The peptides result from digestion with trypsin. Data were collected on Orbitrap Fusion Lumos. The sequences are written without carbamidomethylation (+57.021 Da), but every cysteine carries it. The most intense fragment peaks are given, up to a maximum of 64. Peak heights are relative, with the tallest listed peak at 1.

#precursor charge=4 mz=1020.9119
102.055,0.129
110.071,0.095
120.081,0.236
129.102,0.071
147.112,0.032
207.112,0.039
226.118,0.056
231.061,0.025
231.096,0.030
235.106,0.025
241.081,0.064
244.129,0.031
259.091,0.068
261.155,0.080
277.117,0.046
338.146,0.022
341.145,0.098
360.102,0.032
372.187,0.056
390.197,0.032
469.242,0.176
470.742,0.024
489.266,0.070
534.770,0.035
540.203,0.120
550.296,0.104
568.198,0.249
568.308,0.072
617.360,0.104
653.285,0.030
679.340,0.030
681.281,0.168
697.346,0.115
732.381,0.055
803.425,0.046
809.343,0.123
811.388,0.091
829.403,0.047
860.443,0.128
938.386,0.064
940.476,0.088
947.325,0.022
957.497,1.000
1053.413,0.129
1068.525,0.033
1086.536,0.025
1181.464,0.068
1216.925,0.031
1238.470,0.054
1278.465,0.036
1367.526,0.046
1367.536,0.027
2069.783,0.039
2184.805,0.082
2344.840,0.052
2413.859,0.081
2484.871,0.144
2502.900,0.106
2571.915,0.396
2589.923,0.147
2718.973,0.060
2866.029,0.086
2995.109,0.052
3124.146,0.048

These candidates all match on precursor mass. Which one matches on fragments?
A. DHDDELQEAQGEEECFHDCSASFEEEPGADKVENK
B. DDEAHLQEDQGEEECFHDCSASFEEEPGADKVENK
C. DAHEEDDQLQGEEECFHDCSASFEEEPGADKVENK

B (DDEAHLQEDQGEEECFHDCSASFEEEPGADKVENK).

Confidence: firm
Fragment annotation: 102.06 = imm E, 110.07 = imm H, 120.08 = imm F, 129.10 = y1-H2O, 147.11 = y1, 207.11 = int SF-CO, 226.12 = int PGA, 231.06 = b2, 231.10 = int EE-CO, 235.11 = int SF, 241.08 = int EE-H2O, 244.13 = y2-NH3, 259.09 = int EE, 261.16 = y2, 277.12 = int FE, 338.15 = int EAH, 341.15 = b6++, 360.10 = b3, 372.19 = y3-H2O, 390.20 = y3, 469.24 = int PGADK, 470.74 = y9-NH3++, 489.27 = y4, 534.77 = y10-H2O++, 540.20 = a5, 568.20 = b5, 568.31 = int PGADKV, 617.36 = y5, 653.29 = a6, 681.28 = b6, 732.38 = y6, 803.43 = y7, 809.34 = b7, 860.44 = y8, 938.39 = b8, 940.48 = y9-NH3, 957.50 = y9, 1053.41 = b9, 1068.53 = y10-H2O, 1086.54 = y10, 1181.46 = b10, 1238.47 = b11, 1367.54 = b12, 2069.78 = b17, 2184.81 = b18, 2344.84 = b19, 2413.86 = b20-H2O, 2484.87 = b21-H2O, 2502.90 = b21, 2571.92 = b22-H2O, 2589.92 = b22, 2718.97 = b23-H2O, 2866.03 = b24, 2995.11 = b25, 3124.15 = b26